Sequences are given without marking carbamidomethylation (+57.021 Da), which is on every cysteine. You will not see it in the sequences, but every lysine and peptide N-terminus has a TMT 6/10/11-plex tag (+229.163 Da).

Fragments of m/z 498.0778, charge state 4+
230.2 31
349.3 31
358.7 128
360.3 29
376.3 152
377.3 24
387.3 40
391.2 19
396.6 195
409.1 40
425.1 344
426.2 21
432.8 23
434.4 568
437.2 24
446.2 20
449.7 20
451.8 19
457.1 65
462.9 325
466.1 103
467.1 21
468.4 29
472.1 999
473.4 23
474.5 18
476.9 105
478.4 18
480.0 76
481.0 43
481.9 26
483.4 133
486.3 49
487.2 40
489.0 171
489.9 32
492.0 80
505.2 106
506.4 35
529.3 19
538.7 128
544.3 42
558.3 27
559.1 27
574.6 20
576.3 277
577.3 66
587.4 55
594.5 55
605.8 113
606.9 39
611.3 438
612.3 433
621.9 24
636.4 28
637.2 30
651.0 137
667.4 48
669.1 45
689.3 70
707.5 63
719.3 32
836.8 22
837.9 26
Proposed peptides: {"KKENLLAEK": "very high"}
Modified residues: only the fixed ones | Formula: C79[13C]16H165N17[15N]4O23 | Mass error: +0.8 ppm | Protein match: Dolichyl-diphosphooligosaccharide--protein glycosyltransferase subunit TUSC3 (TUSC3, Q13454) | Residues: 44-52 | Species: Homo sapiens | Measured neutral mass: 1988.282 Da
Peaks accounted for: 376.3 -> y1; 377.3 -> y1 M+1; 396.6 -> b4+++; 434.4 -> b5+++; 472.1 -> b6+++; 505.2 -> y2; 506.4 -> y2 M+1; 538.7 -> b8+++; 576.3 -> y3; 577.3 -> y3 M+1; 587.4 -> b1; 594.5 -> b4++; 651.0 -> b5++; 689.3 -> y4; 707.5 -> b6++

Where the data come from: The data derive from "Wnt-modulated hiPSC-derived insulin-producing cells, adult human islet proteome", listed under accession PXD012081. The sample comes from Homo sapiens. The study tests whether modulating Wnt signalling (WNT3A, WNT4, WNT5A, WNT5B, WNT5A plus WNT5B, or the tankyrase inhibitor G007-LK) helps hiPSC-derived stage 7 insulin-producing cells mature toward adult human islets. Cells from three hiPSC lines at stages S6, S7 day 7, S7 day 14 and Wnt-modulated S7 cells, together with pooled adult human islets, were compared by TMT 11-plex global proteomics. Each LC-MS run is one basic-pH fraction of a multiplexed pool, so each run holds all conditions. Conditions of this sample: run type: fraction series; material: hiPSC-derived pancreatic endocrine cells and adult pancreatic islets (mixed in TMT pool); extract: basic pH reversed-phase peptide fraction. The digest was prepared with trypsin. Fragmentation by CID; spectra measured on Orbitrap Fusion. MS2 resolution: low (0.5 m/z tolerance).